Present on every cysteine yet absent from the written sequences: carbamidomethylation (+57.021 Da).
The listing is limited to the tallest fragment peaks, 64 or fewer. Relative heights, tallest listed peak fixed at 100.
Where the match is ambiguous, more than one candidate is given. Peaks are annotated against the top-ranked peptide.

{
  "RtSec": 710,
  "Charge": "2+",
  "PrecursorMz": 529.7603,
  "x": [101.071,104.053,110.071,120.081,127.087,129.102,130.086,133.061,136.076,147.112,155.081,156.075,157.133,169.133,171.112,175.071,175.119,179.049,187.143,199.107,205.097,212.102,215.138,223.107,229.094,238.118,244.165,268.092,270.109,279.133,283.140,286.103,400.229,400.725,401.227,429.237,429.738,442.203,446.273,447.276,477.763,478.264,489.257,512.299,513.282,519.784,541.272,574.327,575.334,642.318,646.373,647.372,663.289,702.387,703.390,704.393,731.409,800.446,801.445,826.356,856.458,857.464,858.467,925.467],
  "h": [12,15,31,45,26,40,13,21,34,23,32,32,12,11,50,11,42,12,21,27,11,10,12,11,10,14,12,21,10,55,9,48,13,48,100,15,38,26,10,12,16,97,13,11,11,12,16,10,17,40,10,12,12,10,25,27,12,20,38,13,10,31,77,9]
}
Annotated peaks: y1 156.075 | y4 442.203 | y5 541.272 | y6 642.318 | y8 856.458 | y9-H2O 925.467 | b3-H2O 286.103 | a2 175.071 | imm Q 101.071 | imm H 110.071
Best hit: DSTITVGTQH
Certainty: very likely, 85%
Other contenders: something else (long shot, 15%)
Modifications: none
Molecular formula: C43H71N13O18
Calculated monoisotopic mass: 1057.5040 Da
Error: +1.9 ppm
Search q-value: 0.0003
Observed mass: 1057.506 Da
Peptide ends: one end was not made by the enzyme
Residues whose order the peaks leave open: D1-S2, T3-I4, G7-Q9

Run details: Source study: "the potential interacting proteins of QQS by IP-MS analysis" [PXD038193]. The sample analysed here came from Arabidopsis thaliana. Sample details: material: anthers; time: flower stage 12-15; genotype: wild type; extract: anti-FLAG immunoprecipitation. The protease here was trypsin. Acquisition: HCD on LTQ.